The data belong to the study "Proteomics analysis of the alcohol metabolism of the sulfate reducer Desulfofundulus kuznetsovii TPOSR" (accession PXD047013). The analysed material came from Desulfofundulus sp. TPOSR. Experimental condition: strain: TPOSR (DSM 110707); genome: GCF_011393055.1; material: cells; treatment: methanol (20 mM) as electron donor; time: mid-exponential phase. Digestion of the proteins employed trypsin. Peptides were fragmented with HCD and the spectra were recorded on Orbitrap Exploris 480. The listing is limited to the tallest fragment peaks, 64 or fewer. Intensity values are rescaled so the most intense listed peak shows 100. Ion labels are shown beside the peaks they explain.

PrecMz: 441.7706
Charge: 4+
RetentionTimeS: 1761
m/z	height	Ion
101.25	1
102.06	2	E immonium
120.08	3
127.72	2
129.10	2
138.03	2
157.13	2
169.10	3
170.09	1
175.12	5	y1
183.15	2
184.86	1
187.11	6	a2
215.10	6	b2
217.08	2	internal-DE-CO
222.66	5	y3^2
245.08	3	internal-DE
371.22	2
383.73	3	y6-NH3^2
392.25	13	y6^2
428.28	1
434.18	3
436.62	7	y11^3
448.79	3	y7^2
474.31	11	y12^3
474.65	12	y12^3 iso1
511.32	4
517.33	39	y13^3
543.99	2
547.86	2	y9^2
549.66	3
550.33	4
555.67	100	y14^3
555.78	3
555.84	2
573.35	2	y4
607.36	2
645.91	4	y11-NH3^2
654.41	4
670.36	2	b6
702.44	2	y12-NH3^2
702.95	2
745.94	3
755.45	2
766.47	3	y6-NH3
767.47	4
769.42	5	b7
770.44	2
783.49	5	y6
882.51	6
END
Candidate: VDELGRVVIPIELRR [99%]
Formula: C78H138N24O22; Precursor error: +6.5 ppm; Intensity explained: 78%; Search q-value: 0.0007; Neutral mass: 1763.053 Da; Order taken from the database: G5-R6, P10-I11, L13-R14